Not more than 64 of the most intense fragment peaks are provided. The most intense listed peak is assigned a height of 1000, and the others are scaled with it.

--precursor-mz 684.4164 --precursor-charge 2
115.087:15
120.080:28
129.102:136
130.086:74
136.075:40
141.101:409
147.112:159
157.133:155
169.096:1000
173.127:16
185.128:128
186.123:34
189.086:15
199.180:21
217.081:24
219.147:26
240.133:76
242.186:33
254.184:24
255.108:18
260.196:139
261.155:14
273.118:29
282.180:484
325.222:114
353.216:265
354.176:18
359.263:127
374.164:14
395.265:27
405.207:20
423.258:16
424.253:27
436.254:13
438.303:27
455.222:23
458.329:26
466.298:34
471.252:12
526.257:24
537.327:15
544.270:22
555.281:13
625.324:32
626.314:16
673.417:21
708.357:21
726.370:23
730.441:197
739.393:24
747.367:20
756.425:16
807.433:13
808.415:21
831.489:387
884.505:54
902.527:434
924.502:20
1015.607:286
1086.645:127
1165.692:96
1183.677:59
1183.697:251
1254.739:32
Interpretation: IAPALATGNTVVIK
Est. probability: 0.50
Other candidates: IAPALATGNTVVLK (prob. 0.50)
Mass alone cannot separate the I and L versions.
Fragment ions, assuming the first:
m/z 129.102: y1-H2O
m/z 130.086: y1-NH3
m/z 141.101: int. AP-CO
m/z 147.112: y1
m/z 157.133: a2
m/z 169.096: int. AP
m/z 185.128: b2
m/z 240.133: int. APA
m/z 242.186: y2-H2O
m/z 254.184: a3
m/z 255.108: int. TGN-H2O
m/z 260.196: y2
m/z 273.118: int. TGN
m/z 282.180: b3
m/z 325.222: a4
m/z 353.216: b4
m/z 359.263: y3
m/z 374.164: int. TGNT
m/z 438.303: a5
m/z 458.329: y4
m/z 466.298: b5
m/z 673.417: y6
m/z 730.441: y7
m/z 831.489: y8
m/z 902.527: y9
m/z 1015.607: y10
m/z 1086.645: y11
m/z 1165.692: y12-H2O
m/z 1183.697: y12
m/z 1254.739: y13

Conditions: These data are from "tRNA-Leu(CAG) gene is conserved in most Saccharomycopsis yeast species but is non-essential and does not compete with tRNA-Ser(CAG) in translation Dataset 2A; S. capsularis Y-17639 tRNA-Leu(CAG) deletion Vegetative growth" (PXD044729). Species of origin: Saccharomycopsis capsularis. Recorded for this sample: strain: NRRL Y-17639; genotype: tRNA-Leu(CAG) deletion; material: cells; medium: YPD agar; time: 3 days vegetative growth. enzyme=trypsin. Acquisition was done on Q Exactive. Where isotope peaks gave a fragment's charge, it was converted to its singly charged m/z.